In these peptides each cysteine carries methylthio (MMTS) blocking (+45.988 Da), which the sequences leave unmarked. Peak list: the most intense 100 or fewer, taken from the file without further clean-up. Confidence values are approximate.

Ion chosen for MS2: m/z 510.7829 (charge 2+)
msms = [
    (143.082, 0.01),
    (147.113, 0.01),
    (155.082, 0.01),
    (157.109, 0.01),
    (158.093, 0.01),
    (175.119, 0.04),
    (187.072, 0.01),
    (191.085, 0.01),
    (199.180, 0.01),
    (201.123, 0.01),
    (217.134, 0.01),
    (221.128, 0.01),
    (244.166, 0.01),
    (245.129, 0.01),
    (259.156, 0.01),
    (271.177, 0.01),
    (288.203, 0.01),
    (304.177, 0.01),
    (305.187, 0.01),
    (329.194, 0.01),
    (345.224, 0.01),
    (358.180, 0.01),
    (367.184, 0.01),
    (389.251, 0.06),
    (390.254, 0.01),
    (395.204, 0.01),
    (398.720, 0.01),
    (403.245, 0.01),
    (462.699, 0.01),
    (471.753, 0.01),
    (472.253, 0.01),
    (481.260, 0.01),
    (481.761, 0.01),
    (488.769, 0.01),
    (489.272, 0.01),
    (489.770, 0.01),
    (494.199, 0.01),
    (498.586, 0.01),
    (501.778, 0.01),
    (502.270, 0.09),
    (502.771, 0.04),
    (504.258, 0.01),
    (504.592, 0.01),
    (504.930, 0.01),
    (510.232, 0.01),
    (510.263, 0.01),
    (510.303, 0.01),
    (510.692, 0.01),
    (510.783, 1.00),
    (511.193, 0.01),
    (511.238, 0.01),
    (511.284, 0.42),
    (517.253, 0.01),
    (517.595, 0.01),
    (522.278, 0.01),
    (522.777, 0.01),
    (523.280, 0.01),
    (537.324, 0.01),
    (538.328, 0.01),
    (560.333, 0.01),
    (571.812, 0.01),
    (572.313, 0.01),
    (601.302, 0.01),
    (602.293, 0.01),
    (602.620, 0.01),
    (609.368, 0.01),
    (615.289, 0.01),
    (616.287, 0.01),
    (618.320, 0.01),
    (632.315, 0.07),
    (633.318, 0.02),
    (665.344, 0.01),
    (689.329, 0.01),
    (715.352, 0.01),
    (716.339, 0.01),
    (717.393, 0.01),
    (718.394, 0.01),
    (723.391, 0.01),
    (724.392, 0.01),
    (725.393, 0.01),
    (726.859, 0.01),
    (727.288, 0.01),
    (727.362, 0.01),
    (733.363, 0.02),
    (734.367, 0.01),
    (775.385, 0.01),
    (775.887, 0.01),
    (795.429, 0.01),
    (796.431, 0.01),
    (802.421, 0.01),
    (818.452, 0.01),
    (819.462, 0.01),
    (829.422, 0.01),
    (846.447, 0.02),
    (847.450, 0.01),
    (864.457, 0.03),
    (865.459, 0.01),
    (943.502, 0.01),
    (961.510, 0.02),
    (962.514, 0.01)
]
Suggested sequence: RFVNDTLR [0.99]
PTMs: none | Intensity explained: 87% | Cleavages seen: 6 of 7 | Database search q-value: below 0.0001 | Source protein: Spliceosome-associated protein CWC15 homolog (Cwc15, Q9JHS9) | Protein's organism: Mus musculus | Observed mass: 1019.551 Da
Peak annotations: 157.109 [y1-H2O], 158.093 [y1-NH3], 175.119 [y1], 271.177 [y2-NH3], 288.203 [y2], 304.177 [b2], 358.180 [b6-H2O 2+], 367.184 [b6 2+], 389.251 [y3], 390.254 [y3 13C], 403.245 [b3], 501.778 [prec-H2O 2+], 502.270 [prec-NH3 2+], 502.771 [prec-NH3 2+ 13C], 510.783 [prec 2+], 511.284 [prec 2+ 13C], 615.289 [b5-NH3], 616.287 [b5-NH3 13C], 618.320 [y5], 632.315 [b5], 633.318 [b5 13C], 715.352 [b6-H2O], 716.339 [b6-NH3], 717.393 [y6], 718.394 [y6 13C], 733.363 [b6], 734.367 [b6 13C], 818.452 [a7], 819.462 [a7 13C], 829.422 [b7-NH3], 846.447 [b7], 847.450 [b7 13C], 864.457 [y7], 865.459 [y7 13C]

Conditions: Species of origin: Mus musculus. Experimental condition: strain: TSGFP trophoblast stem cell line; material: trophoblast stem cells; genotype: Tbl1x-3xFlag overexpression; treatment: PD0325901; dose: 3 µM; extract: anti-FLAG co-immunoprecipitation of nuclear extract, on-bead digest; method: Orbitrap Fusion Lumos. The digesting enzyme was trypsin. Precursors were fragmented using HCD.